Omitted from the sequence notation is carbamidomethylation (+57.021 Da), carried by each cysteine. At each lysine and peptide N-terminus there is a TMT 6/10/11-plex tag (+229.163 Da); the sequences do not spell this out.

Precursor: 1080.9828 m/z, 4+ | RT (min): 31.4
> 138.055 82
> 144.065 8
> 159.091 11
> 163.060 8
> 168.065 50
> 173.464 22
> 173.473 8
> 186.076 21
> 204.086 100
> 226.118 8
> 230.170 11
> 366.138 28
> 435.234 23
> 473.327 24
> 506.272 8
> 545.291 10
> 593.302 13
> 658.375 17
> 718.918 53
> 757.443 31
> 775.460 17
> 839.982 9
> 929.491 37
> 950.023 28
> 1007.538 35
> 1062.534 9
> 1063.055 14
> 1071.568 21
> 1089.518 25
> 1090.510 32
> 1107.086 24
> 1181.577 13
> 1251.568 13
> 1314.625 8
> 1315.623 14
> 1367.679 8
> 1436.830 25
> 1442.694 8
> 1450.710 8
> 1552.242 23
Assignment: no peptide assigned

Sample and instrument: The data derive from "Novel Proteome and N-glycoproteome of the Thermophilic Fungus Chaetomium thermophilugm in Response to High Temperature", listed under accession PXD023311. This one is from Thermochaetoides thermophila. Enzyme: trypsin. Acquired on Q Exactive Plus with HCD.